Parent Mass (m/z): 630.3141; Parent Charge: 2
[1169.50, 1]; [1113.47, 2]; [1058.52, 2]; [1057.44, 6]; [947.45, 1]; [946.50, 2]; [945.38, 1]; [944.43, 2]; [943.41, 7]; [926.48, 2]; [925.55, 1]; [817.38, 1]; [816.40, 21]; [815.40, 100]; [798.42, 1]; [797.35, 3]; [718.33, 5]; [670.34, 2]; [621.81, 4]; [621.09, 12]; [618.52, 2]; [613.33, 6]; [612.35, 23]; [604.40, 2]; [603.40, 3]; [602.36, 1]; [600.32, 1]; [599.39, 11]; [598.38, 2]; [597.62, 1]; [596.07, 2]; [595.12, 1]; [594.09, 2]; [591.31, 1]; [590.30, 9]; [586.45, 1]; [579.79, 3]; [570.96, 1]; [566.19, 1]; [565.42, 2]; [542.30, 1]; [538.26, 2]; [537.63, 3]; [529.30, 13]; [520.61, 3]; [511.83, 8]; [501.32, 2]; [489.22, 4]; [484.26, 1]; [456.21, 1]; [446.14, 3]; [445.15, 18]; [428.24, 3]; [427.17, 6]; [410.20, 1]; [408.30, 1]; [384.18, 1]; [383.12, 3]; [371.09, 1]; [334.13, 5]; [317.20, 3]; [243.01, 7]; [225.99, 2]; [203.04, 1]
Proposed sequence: TTNQPGATGDGLK
Chance of being right: 75%
Not ruled out: TTNQPGATGDGIK [20%]
I/L variants: identical fragment masses.
Neutral mass: 1258.614 Da
Explained peaks (top candidate):
- 815.40: y9
- 816.40: y9 iso1
- 445.15: b4
- 529.30: y11^2
- 621.09: precursor-H2O^2
- 599.39: b6
- 590.30: y6
- 1057.44: y11
- 427.17: b4-H2O
- 718.33: y8
- 489.22: y5
- 797.35: y9-H2O
- 579.79: y12^2
- 446.14: b4 iso1
- 1058.52: y11 iso1
- 591.31: y6 iso1
- 600.32: b6 iso1

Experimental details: Peptides were generated by digestion with trypsin. The instrument was LTQ Orbitrap Velos, and the fragmentation method was CID. Fragment tolerance: 0.5 m/z.